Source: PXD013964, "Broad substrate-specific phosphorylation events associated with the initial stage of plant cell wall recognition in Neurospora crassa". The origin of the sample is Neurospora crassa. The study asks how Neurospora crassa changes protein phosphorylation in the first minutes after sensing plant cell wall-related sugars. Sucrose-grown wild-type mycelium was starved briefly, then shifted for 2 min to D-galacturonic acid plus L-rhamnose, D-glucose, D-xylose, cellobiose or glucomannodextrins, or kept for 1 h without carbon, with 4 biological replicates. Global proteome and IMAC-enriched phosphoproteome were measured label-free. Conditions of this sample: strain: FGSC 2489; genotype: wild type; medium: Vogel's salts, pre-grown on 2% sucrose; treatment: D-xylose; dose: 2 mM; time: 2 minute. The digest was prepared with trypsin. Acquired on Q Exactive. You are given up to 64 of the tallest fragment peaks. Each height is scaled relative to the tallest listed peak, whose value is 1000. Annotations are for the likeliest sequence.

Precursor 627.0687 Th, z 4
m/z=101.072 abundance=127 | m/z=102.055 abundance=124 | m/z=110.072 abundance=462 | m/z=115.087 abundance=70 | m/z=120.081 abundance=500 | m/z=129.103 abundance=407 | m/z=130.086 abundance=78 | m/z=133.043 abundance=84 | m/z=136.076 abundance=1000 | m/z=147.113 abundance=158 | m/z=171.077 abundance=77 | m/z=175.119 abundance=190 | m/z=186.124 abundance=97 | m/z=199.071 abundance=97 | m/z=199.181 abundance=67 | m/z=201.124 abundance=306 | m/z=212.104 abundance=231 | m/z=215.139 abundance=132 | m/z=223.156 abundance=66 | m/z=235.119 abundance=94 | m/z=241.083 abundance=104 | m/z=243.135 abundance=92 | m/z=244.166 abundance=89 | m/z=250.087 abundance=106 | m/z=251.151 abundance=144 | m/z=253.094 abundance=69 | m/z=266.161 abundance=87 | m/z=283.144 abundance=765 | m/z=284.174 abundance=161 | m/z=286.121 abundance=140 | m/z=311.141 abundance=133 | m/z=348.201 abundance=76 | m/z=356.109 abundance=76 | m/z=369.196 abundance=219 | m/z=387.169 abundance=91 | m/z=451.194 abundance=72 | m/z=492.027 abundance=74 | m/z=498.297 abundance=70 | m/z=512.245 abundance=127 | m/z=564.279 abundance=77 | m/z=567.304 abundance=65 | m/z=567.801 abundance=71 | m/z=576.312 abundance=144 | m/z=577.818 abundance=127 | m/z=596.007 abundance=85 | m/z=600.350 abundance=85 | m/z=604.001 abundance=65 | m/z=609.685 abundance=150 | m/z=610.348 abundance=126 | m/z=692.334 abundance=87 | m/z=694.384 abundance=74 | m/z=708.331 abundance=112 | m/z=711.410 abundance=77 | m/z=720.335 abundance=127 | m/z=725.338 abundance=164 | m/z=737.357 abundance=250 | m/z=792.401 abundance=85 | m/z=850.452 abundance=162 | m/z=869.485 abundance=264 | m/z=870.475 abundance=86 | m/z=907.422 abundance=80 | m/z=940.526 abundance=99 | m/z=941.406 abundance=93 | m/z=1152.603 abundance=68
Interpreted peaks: 147.113 [y1 +K], 284.174 [y2 +H], 498.297 [y4 +TL], 711.410 [y6 +NV], 869.485 [y8 +GT], 940.526 [y9 +A], 576.312 [y11++ +PN], 129.103 [y1-H2O], 130.086 [y1-NH3], 266.161 [y2-H2O], 694.384 [y6-NH3], 567.304 [y11-H2O++], 567.801 [y11-NH3++], 199.071 [b2-H2O], 512.245 [b6-H2O], 737.357 [b8-H2O], 850.452 [b9-H2O], 102.055 [a1], 101.072 [Imm-Q], 110.072 [Imm-H]
Peptide: ESAGKGPQILEEDPNAGTNVTLHK, 0.90
Precursor error: -2.0 ppm
Matched intensity: 31%
Backbone bonds with an ion: 7 of 23
Organism: Neurospora crassa
Precursor neutral mass: 2504.246 Da
Order not fixed by the main ion series: E1-D13, P14-N15, G17-T18, N19-V20, T21-L22